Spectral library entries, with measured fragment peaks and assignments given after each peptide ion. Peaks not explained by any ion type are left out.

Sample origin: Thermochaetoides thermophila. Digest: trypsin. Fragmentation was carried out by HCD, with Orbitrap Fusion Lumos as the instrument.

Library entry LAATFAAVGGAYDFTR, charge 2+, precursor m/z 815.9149
1446.699 = 4 "y14"
1375.662 = 9 "y13"
1274.615 = 24 "y12"
1127.546 = 48 "y11"
1056.510 = 57 "y10"
985.472 = 50 "y9"
886.404 = 100 "y8"
869.378 = 3 "y8-NH3"
829.383 = 23 "y7"
772.362 = 4 "y6"
727.413 = 2 "b8-H2O"
701.325 = 5 "y5"
646.356 = 3 "b7"
628.345 = 5 "b7-H2O"
575.318 = 4 "b6"
557.308 = 9 "b6-H2O"
538.262 = 4 "y4"
521.236 = 2 "y4-NH3"
504.282 = 3 "b5"
486.271 = 8 "b5-H2O"
476.287 = 4 "a5"
423.235 = 26 "y3"
406.208 = 3 "y3-NH3"
391.198 = 11 "internal AATF"
357.213 = 6 "b4"
339.202 = 9 "b4-H2O"
320.160 = 8 "internal ATF"
302.150 = 8 "internal ATF-H2O"
290.150 = 7 "internal FAA"
276.167 = 3 "y2"
259.140 = 3 "y2-NH3"
256.165 = 11 "b3"
249.123 = 6 "internal TF"
244.129 = 5 "internal AAT"
226.118 = 6 "internal AAT-H2O"
221.128 = 5 "internal TF-CO"
219.113 = 4 "internal FA"
185.128 = 23 "b2"
Probability correct: 0.99

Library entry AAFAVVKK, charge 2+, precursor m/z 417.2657
762.487 = 22 "y7"
691.450 = 94 "y6"
544.382 = 100 "y5"
473.345 = 56 "y4"
389.219 = 8 "internal AFAV"
381.747 = 15 "y7(2+)"
374.276 = 33 "y3"
361.188 = 10 "b4"
346.229 = 40 "y6(2+)"
333.193 = 4 "a4"
318.182 = 29 "internal FAV"
290.150 = 29 "b3"
275.208 = 44 "y2"
270.181 = 4 "internal AVV"
257.197 = 10 "y2-H2O"
228.171 = 26 "internal VK"
219.113 = 41 "internal AF"
191.118 = 44 "internal AF-CO"
Probability correct: 0.99